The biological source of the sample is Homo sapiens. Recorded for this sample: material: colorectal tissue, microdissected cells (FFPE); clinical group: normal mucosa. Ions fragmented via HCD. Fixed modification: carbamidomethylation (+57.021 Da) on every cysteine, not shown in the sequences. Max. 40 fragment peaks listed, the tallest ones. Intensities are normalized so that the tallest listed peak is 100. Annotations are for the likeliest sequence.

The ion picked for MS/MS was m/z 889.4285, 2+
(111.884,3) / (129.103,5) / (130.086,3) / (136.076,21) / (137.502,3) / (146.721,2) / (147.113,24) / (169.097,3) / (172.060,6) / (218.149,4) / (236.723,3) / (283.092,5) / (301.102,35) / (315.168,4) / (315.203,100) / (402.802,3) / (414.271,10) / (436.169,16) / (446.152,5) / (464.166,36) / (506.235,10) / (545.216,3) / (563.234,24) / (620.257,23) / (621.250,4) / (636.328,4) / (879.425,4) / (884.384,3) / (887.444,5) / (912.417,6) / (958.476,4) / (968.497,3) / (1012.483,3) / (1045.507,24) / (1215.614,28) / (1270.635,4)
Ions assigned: 129.10 y1-H2O+; 130.09 y1-NH3+; 136.08 Imm-Y; 147.11 y1+; 169.10 PA internal; 172.06 b1+; 218.15 y2+; 283.09 b2-H2O+; 301.10 b2+; 315.20 y3+; 414.27 y4+; 436.17 a3+; 446.15 b3-H2O+; 464.17 b3+; 563.23 b4+; 620.26 b5+; 887.44 y8+; 958.48 y9+; 1045.51 y10+; 1215.61 y12+
Proposed sequence: (ac)-EEYVGLSANQCAVPAK
Assignment confidence: 0.99
Modifications: acetylation on the N-terminus; Molecular formula: C76H120N20O27S; Error: +4.0 ppm; Intensity explained: 86%; Bonds covered: 12 of 15; Source protein: Trefoil factor 3 (TFF3, Q07654); Species: Homo sapiens; Precursor neutral mass: 1776.842 Da; Order not fixed by the main ion series: N9-A12